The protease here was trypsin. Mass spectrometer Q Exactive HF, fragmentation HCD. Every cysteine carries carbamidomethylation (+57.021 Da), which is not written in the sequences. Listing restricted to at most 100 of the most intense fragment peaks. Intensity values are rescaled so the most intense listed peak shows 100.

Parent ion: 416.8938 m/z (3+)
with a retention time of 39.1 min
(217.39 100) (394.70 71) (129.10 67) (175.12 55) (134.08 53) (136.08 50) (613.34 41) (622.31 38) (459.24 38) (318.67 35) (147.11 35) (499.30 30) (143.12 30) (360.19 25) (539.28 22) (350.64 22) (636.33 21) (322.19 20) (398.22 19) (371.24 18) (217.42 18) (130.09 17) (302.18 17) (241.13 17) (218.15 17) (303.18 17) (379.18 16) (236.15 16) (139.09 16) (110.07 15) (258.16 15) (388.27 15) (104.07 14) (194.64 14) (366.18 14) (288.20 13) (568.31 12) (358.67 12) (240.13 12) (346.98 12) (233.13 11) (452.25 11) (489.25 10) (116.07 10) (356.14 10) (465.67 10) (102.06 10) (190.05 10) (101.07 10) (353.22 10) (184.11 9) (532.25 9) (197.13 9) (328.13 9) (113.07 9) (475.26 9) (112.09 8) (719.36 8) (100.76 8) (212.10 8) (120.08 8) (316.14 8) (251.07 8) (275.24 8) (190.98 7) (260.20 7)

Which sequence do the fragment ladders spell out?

Precursor: m/z 416.8938; charge: 3+; neutral mass: 1247.660 Da.

With water plus a proton (19.018) as the starting point, the y ladder from the C-terminus reads:
y1 147.11: +128.09 = K
y2 218.15: +71.04 = A
y4 452.25: +234.10 = perhaps A + Y, or F + S, or H + P (order unknown)
y5 539.28: +87.03 = S
y6 636.33: +97.05 = P
From the final y ion to the whole peptide (MH+): 612.34 = a gap, not read here

b ladder, starting at 1.007 for a proton, read from the N-terminus:
b2 258.16: +257.15 = perhaps E + K, or R + T (order unknown)
b3 371.24: +113.08 = L/I
b4 499.30: +128.06 = Q
b5 613.34: +114.04 = N

The steps fix [257.15 Da]LQNPS[234.10 Da]AK, where a mass stands for residues that they leave open. Each L may be isoleucine.

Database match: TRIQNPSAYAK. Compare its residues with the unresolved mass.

The gap of 257.15 is TR, calculated 257.149.
The gap of 234.10 is AY, calculated 234.100.
Whole peptide: calculated 1247.662 Da, measured 1247.660.

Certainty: confident, 99%
Fragment ions: y1 at 147.11, y2 at 218.15, y4 at 452.25, y5 at 539.28, y6 at 636.33, y6++ at 318.67, b2 at 258.16, b3 at 371.24, b4 at 499.30, b5 at 613.34, y1-H2O at 129.10, y1-NH3 at 130.09, b2-NH3 at 241.13, Q immonium at 101.07, R-NH3 immonium at 112.09, Y immonium at 136.08